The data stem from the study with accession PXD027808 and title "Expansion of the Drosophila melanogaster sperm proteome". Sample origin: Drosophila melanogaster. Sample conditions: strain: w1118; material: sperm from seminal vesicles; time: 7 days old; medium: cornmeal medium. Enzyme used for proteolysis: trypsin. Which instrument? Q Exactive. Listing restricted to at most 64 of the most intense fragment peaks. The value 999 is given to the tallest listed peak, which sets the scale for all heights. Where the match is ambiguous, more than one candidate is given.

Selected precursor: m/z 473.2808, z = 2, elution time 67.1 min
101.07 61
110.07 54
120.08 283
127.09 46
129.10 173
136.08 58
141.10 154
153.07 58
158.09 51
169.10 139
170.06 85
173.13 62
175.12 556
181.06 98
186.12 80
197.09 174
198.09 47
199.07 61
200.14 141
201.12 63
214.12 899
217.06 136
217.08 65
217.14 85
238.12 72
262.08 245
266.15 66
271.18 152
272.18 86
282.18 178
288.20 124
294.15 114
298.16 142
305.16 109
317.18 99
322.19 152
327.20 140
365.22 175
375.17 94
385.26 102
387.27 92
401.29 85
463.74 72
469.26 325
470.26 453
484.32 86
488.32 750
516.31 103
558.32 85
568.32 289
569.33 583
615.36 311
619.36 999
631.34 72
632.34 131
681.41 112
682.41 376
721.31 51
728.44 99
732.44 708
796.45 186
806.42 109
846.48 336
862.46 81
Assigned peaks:
| m/z | ion |
|---|---|
| 175.12 | y1 |
| 288.20 | y2 |
| 387.27 | y3 |
| 488.32 | y4 |
| 619.36 | y5 |
| 732.44 | y6 |
| 846.48 | y7 |
| 214.12 | b2 |
| 327.20 | b3 |
| 158.09 | y1-NH3 |
| 271.18 | y2-NH3 |
| 197.09 | b2-NH3 |
| 186.12 | a2 |
| 173.13 | int. TV-CO |
| 201.12 | int. TV |
Potential peptides:
  VNIMTVLR [firm, 99%]
Mods: none | Error: -0.7 ppm | Share of listed intensity explained: 43% | Cleavages seen: 7 of 7 | Observed mass: 944.547 Da | Order taken from the database: none